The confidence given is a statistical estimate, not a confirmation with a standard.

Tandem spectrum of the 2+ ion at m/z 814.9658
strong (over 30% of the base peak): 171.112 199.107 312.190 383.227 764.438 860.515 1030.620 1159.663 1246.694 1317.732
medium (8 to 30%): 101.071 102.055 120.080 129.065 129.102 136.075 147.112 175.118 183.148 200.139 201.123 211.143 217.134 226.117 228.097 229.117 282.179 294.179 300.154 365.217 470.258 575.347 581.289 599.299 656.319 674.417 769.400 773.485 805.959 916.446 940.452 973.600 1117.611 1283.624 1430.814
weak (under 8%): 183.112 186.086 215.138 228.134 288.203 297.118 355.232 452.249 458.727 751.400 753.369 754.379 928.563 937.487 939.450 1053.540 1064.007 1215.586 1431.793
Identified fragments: 175.118 [y1] | 288.203 [y2] | 575.347 [y5] | 674.417 [y6] | 773.485 [y7] | 860.515 [y8] | 973.600 [y9] | 1030.620 [y10] | 1159.663 [y11] | 1246.694 [y12] | 1317.732 [y13] | 1430.814 [y14] | 764.438 [y15 2+] | 199.107 [b2] | 312.190 [b3] | 383.227 [b4] | 470.258 [b5] | 599.299 [b6] | 656.319 [b7] | 769.400 [b8] | 294.179 [b3-H2O] | 365.217 [b4-H2O] | 452.249 [b5-H2O] | 581.289 [b6-H2O] | 751.400 [b8-H2O] | 937.487 [b10-H2O] | 171.112 [a2] | 355.232 [a4] | 805.959 [parent-H2O 2+] | 183.112 [LS-H2O internal] | 183.148 [PI-CO internal] | 201.123 [LS internal] | 211.143 [PI internal] | 282.179 [PIA internal] | 300.154 [EGL internal] | 102.055 [imm E]
Sequences that fit: {"TPIASEGLSVVSTVLR": "confident"}
PTMs: none | Molecular formula: C71H125N19O24 | Theoretical neutral mass: 1627.9145 Da | Share of listed intensity explained: 77% | Bonds covered: 13 of 15 | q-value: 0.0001

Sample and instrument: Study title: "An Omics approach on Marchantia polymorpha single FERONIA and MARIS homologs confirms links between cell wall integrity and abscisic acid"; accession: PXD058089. Species: Marchantia polymorpha. Experimental condition: run type: fraction series; material: thallus with rhizoids; pooled conditions: Tak-1, Tak-2, Mpfer-1, Mpmri-1; extract: strong cation exchange fractionation; fraction: SCX fraction 7. Proteolysis: trypsin. Instrument and fragmentation method: Q Exactive Plus, HCD.